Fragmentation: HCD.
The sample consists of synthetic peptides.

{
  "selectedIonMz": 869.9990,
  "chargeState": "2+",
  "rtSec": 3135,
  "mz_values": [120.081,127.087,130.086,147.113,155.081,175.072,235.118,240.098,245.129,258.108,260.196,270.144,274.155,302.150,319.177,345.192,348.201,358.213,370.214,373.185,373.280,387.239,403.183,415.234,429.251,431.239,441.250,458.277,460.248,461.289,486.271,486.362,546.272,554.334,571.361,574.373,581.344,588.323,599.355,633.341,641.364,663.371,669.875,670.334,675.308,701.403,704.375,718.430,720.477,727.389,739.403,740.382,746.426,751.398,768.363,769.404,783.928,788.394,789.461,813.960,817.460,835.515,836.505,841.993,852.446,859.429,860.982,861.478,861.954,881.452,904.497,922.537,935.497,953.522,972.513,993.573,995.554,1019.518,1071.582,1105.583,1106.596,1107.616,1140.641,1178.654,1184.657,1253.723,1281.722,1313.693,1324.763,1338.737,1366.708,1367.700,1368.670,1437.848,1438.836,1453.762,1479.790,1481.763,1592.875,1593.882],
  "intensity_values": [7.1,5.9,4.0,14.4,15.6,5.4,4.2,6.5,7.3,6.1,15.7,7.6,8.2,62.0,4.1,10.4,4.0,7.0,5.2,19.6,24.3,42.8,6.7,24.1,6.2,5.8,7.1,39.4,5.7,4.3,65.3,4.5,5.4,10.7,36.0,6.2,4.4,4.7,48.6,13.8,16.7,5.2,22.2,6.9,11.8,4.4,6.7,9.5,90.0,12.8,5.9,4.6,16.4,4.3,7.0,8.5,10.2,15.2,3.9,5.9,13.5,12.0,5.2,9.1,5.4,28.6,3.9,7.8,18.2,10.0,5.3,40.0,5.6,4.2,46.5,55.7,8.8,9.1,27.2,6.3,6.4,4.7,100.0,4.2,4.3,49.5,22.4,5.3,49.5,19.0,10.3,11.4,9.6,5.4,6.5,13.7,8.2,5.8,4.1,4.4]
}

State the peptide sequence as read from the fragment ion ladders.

Precursor at m/z 869.9990 and 2+, hence neutral mass 1737.983 Da.

y series, read from the C-terminus, starting from water plus a proton (19.018):
y1 147.113: +128.095 = K
y2 260.196: +113.083 = L/I
y3 373.280: +113.084 = L/I
y4 486.362: +113.082 = L/I
y6 720.477: +234.115 = a gap that may be A + Y, or F + S, or H + P (this step gives no order)
y8 922.537: +202.060 = a gap that may be A + M, or D + S (this step gives no order)
y9 993.573: +71.036 = A
y10 1140.641: +147.068 = F
y11 1253.723: +113.082 = L/I
y12 1324.763: +71.040 = A
y13 1437.848: +113.085 = L/I
From the last y ion to the intact peptide (MH+): 301.14 = a gap, left open

b ladder (N-terminus first), start = proton (1.007):
b2 155.081: +154.074 = a gap that may be G + P (this step gives no order)
b3 302.150: +147.069 = F
b4 415.234: +113.084 = L/I
b5 486.271: +71.037 = A
b6 599.355: +113.084 = L/I
b7 746.426: +147.071 = F
b8 817.460: +71.034 = A
b9 904.497: +87.037 = S
b10 1019.518: +115.021 = D
b? 1366.708: +347.190 = a gap, left open
b? 1479.790: +113.082 = L/I
b? 1592.875: +113.085 = L/I
Whole peptide (MH+, less water) minus the last b ion: 128.11 = K

These singly charged ions give only part of the sequence: [154.074]FLALFASD[234.115]LLLK. L is written for L/I.

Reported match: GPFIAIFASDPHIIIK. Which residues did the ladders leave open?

- GP: calculated 154.074, observed 154.074
- PH: calculated 234.112, observed 234.115
The whole peptide comes to 1737.982 Da, against 1737.983 measured.

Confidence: confident
Peaks accounted for: immonium F 120.081 | a2 127.087 | y1-NH3 130.086 | y1 147.113 | b2 155.081 | int. PH 235.118 | int. PF 245.129 | y2 260.196 | a3 274.155 | b3 302.150 | int. PHI 348.201 | int. PFI 358.213 | y3 373.280 | a4 387.239 | b4 415.234 | int. PFIA 429.251 | a5 458.277 | int. PHII 461.289 | b5 486.271 | y4 486.362 | a6 571.361 | int. PHIII 574.373 | b6-H2O 581.344 | b6 599.355 | a7 718.430 | y6 720.477 | b7 746.426 | a8 789.461 | b8 817.460 | prec-NH3^2 861.478 | b9 904.497 | y8 922.537 | y9 993.573 | b10 1019.518 | y10 1140.641 | y11 1253.723 | y12 1324.763 | b13 1366.708 | b13+i 1367.700 | y13 1437.848 | b14 1479.790 | b15 1592.875 | b15+i 1593.882
Likely co-fragmented peptide: SSLDGPIVLAIEDFHK (2+, m/z 870.96): b2 175.072 | b4 403.183 | y3 431.239 | y5 675.308 | b8 769.404 | y6 788.394 | y7 859.429 | y8 972.513 | y9 1071.582 | y11 1281.722 | y12 1338.737 | y13 1453.762